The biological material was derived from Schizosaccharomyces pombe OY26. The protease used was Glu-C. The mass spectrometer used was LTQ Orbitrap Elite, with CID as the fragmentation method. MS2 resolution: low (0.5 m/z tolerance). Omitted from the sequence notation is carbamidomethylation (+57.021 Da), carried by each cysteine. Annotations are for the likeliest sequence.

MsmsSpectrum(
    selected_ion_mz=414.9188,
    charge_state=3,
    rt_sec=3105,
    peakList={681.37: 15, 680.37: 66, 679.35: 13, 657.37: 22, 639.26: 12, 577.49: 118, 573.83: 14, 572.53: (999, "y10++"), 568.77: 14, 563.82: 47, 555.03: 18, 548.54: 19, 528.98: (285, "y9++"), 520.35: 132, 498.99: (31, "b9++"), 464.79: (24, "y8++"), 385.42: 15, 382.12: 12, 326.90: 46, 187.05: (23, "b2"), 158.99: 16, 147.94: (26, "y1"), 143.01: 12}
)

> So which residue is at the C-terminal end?
E = glutamate.

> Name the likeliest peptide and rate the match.
- VSQNVIKKVVE 0.99

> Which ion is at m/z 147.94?
What appears at m/z 147.94 is y1, namely the last residue (E), charge 1+.

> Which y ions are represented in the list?
y1, y8, y9 and y10.

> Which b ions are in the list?
b2 and b9.

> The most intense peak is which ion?
The ion at m/z 572.53 is y10++, corresponding to the last 10 residues (SQNVIKKVVE), charge 2+.